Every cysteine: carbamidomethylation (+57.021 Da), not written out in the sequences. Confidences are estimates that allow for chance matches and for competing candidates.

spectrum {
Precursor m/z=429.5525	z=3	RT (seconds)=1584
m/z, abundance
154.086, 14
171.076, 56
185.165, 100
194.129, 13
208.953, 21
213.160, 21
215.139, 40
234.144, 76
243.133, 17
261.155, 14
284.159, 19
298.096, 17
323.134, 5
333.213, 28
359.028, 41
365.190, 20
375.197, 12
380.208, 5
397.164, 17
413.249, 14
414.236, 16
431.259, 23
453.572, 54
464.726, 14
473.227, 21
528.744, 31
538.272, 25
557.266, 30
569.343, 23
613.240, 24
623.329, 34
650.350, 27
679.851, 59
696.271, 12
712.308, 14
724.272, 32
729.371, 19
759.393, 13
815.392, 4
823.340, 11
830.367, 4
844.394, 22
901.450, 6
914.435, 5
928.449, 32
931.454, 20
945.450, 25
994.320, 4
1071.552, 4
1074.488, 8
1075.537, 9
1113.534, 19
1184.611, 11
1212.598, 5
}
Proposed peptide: VLETDCHVVSK [firm, 99%]
Mods: only the fixed ones
Calculated monoisotopic mass: 1285.6336 Da
Error: +1.6 ppm
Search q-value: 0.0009
Protein: Fetuin B (fetub, A0A1S3KK24)
Position in protein: 81-91
Taxon: Salmo salar
Order not fixed by the main ion series: V1-L2, H7-V8, S10-K11
Assigned peaks: a2 at 185.165; b2 at 213.160; y2 at 234.144; y3 at 333.213; y6(2+) at 365.190; internal CHV at 397.164; y8(2+) at 473.227; y9-H2O(2+) at 528.744; y5 at 569.343; y6 at 729.371; y7 at 844.394; y8 at 945.450; y9 at 1074.488

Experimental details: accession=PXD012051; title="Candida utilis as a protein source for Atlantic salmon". Sample origin: Salmo salar. Experimental condition: material: blood plasma. Cleavage enzyme: trypsin. Source instrument: Q Exactive.